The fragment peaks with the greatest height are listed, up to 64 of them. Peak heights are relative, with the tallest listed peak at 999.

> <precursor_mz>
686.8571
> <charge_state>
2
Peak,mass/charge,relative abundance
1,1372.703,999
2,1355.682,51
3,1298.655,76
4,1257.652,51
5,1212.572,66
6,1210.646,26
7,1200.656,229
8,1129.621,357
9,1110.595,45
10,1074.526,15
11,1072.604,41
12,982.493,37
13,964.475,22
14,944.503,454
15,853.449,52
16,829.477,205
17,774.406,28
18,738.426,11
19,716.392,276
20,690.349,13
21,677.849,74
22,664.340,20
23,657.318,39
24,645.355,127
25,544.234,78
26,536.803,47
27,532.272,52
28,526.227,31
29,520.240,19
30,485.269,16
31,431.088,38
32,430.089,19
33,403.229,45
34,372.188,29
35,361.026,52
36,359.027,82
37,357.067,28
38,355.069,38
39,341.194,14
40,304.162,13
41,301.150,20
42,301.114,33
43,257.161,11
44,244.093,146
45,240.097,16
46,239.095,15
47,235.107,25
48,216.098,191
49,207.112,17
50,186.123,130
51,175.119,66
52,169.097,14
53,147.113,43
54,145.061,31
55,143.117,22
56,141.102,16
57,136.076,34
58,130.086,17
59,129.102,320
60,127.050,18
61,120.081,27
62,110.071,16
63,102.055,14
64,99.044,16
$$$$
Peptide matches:
  [Carbamidomethyl]-DAGKDIALEVER - tentative, 50%
  D[Carbamidomethyl]AGKDIALEVER - tentative, 40%
Precursor neutral mass: 1371.700 Da
Annotation, taking the likeliest candidate: {"E immonium": 102.055, "a1": 145.061, "y1": 175.119, "int(GK)": 186.123, "a2": 216.098, "b2": 244.093, "int(AGK)": 257.161, "b3": 301.114, "int(GKD)": 301.150, "y2": 304.162, "int(AGKD)": 372.188, "y3": 403.229, "b5-H2O": 526.227, "y4": 532.272, "y9(2+)": 536.803, "b5": 544.234, "y5": 645.355, "b6": 657.318, "precursor-H2O(2+)": 677.849, "y6": 716.392, "y7": 829.477, "y8": 944.503, "y9": 1072.604, "y10": 1129.621, "y11": 1200.656, "precursor": 1372.703}

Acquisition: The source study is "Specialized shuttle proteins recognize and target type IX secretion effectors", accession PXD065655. organism=Flavobacterium johnsoniae. Recorded for this sample: strain: CJ1827 (streptomycin-resistant derivative of ATCC 17061); material: cell lysate; medium: Casitone Yeast Extract (CYE); extract: anti-GFP co-immunoprecipitation after DSSO cross-linking. Proteins were subjected to digestion with trypsin. The instrument used was Q Exactive Plus. The software merged each recognised isotope cluster into one peak at charge 1.